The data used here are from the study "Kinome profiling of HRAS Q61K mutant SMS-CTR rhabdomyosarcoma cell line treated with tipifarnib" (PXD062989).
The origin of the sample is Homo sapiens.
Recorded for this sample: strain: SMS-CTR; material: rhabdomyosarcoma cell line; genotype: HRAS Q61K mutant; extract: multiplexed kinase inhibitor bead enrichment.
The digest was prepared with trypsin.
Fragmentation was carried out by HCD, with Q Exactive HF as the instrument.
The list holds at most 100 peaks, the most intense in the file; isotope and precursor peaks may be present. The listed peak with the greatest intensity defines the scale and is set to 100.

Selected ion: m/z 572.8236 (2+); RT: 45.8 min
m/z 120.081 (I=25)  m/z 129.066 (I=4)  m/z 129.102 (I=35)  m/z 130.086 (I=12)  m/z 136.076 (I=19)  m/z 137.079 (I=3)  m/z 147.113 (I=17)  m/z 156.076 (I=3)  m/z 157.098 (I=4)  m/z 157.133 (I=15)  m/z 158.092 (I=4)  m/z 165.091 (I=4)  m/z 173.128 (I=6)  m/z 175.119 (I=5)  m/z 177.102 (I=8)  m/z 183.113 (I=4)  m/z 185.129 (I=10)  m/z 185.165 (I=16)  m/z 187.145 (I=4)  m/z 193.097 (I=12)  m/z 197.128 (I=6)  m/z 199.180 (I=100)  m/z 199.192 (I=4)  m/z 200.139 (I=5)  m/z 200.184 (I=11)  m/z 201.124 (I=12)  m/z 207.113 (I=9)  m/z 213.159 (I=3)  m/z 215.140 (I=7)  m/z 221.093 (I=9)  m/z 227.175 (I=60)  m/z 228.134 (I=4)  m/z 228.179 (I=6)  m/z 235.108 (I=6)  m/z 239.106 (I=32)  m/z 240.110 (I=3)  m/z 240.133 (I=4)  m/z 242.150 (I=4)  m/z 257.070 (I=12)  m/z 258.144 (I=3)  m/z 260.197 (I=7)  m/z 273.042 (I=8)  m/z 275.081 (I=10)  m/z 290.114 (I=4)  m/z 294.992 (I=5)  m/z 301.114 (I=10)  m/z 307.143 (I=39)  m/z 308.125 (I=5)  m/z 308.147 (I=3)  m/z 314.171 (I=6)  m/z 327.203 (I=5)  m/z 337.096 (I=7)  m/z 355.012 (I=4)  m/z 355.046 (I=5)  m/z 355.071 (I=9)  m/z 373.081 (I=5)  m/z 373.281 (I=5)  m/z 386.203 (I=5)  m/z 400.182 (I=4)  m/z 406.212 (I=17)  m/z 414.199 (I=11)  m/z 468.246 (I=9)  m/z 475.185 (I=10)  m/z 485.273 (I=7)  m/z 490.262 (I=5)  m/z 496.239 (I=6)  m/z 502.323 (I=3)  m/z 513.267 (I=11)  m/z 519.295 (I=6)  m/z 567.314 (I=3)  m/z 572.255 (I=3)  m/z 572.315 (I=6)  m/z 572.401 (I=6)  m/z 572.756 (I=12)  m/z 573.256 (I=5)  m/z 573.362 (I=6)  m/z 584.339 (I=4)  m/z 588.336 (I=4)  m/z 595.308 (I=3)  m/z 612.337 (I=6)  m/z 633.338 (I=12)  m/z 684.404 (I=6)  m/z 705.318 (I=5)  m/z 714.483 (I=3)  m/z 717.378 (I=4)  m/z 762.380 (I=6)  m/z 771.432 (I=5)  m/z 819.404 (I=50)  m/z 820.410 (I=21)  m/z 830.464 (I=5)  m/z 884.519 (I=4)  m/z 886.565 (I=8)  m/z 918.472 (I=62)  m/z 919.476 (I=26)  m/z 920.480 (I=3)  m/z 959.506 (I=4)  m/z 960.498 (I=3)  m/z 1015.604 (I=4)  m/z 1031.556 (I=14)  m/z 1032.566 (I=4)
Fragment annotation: y1-18 at 129.102, y1-17 at 130.086, y1 at 147.113, internal-VG at 157.098, internal-LV-28 at 185.165, a2 at 199.180, internal-NL-28 at 200.139, a2 M+1 at 200.184, internal-LV at 213.159, b2 at 227.175, internal-NL at 228.134, b2 M+1 at 228.179, y2-17 at 290.114, internal-GEN at 301.114, y2 at 307.143, y2 M+1 at 308.147, internal-NLV at 327.203, internal-VGEN at 400.182, y3 at 406.212, internal-GENL at 414.199, y4 at 519.295, y5 at 633.338, y6 at 762.380, y7 at 819.404, y7 M+1 at 820.410, y8 at 918.472, y8 M+1 at 919.476, y8 M+2 at 920.480, y9 at 1031.556, y9 M+1 at 1032.566
Candidate: ILVGENLVC(+57.02)K (confidence 99%)
Elemental formula: C50H89N13O15S
Calculated monoisotopic mass: 1143.6322 Da
Precursor error: +0.4 ppm
Bond coverage: 9 of 9
Precursor neutral mass: 1143.633 Da
Termini: one end was not made by the enzyme
Residues whose order the peaks leave open: none